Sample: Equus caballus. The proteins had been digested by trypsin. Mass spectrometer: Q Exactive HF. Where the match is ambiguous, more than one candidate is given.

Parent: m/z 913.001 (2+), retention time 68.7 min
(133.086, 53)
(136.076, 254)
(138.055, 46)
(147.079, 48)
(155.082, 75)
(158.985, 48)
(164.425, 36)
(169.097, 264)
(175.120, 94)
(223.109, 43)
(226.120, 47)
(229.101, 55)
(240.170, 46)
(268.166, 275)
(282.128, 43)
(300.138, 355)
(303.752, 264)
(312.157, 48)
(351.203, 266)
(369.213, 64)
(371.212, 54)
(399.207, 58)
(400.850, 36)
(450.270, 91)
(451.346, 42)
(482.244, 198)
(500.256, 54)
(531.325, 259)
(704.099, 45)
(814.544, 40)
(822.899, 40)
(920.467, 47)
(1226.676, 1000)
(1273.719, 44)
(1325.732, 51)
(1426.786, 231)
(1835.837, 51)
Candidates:
1. MPAVTVPQLELDVGLSR (0.90)
Mods: none
Formula: C80H137N21O25S
Explained intensity: 65%
Cleavages seen: 7 of 16
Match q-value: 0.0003
Protein match: Periaxin (PRX, A0A3Q2I4C1)
Protein positions: 1171-1187
Species: Equus caballus
Observed mass: 1823.987 Da
Marked peaks: 169.097 int(PA), 175.120 y(1), 226.120 int(PQ), 229.101 b(2), 268.166 int(PAV), 282.128 b(3)-H2O, 300.138 b(3), 369.213 int(PAVT), 371.212 a(4), 399.207 b(4), 482.244 b(5)-H2O, 500.256 b(5), 531.325 y(5), 1226.676 y(11), 1325.732 y(12), 1426.786 y(13)